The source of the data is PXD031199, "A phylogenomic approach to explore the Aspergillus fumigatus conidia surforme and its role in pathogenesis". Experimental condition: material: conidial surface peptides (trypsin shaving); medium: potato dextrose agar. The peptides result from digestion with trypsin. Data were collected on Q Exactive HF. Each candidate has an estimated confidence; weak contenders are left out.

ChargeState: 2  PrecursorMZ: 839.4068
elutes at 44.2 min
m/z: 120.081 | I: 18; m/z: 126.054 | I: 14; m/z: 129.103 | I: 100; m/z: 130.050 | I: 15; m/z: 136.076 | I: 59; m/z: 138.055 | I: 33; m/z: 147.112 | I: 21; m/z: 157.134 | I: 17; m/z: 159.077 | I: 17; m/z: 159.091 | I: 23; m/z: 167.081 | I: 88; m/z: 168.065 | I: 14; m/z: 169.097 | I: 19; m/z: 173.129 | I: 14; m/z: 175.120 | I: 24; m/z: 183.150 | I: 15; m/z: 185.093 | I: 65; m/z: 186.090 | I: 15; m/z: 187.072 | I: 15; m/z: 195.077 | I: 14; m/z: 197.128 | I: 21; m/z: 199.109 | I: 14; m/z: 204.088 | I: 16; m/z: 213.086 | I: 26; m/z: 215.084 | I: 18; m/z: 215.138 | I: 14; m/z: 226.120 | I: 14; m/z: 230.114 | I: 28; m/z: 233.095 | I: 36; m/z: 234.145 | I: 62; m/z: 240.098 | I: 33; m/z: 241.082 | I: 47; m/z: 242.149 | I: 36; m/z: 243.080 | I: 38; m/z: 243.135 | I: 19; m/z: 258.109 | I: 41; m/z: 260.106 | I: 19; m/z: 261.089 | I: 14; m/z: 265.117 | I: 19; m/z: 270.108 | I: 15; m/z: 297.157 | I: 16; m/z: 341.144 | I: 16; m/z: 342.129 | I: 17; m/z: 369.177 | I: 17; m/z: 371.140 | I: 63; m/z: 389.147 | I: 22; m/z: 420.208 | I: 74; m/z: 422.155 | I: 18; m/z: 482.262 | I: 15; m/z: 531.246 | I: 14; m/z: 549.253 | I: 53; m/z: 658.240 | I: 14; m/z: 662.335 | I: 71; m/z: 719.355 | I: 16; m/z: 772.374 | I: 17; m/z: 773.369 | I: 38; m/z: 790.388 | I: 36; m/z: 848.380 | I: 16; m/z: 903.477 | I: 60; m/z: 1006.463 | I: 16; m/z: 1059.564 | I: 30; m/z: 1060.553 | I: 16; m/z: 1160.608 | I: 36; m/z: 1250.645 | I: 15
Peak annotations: y1 = 147.112, y2 = 234.145, y4 = 420.208, y5 = 549.253, y6 = 662.335, y7 = 790.388, y8 = 903.477, y10 = 1059.564, y11 = 1160.608, b2 = 261.089, b3 = 389.147, y1-H2O = 129.103, y7-H2O = 772.374, y7-NH3 = 773.369, b2-H2O = 243.080, b3-H2O = 371.140, a2 = 233.095
Plausible peptides:
1) EMQETGVIQLEGESK (near certain)
Modifications: none
Molecular formula: C69H116N18O28S
Calculated mass: 1676.7927 Da
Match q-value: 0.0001
Peptide ends: one end was not made by the enzyme